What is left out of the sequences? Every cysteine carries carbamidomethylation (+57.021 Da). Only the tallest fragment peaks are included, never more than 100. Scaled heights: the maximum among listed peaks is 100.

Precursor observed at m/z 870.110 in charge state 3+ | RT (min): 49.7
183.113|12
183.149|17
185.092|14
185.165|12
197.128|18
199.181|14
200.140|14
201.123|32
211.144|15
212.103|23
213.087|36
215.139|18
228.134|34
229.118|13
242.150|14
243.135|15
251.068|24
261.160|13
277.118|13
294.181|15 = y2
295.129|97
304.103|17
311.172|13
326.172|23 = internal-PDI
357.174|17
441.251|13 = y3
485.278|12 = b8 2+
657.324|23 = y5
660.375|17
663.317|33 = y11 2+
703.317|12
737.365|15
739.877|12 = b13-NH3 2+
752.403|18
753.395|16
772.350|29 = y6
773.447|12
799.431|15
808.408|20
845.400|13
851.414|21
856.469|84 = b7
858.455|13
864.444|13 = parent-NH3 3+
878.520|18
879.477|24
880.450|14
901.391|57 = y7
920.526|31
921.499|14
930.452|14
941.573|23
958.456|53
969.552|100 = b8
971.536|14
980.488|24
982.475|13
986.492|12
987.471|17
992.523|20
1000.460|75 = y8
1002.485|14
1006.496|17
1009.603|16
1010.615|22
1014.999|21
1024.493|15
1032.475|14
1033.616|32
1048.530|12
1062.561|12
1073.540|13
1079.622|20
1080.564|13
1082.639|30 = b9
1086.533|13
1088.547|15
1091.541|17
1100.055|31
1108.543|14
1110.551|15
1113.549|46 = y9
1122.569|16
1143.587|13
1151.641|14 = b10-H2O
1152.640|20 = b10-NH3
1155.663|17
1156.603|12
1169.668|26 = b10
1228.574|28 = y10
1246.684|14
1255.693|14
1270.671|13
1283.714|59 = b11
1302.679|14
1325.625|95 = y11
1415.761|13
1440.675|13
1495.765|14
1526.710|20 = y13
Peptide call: LREIWTGILSNPDIVEDTDFFK
Confidence in the match: 0.90
Modified residues: none | Molecular formula: C120H182N28O37 | Theoretical neutral mass: 2607.3221 Da | Explained intensity: 36% | Bond coverage: 13 of 21 | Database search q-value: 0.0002

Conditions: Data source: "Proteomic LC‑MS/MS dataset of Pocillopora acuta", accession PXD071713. The biological source of the sample is Pocillopora acuta. Sample conditions: material: whole larvae (pool of 10); time: planula larva. The proteins underwent trypsin digestion. Acquisition details: instrument Q Exactive HF, fragmentation HCD.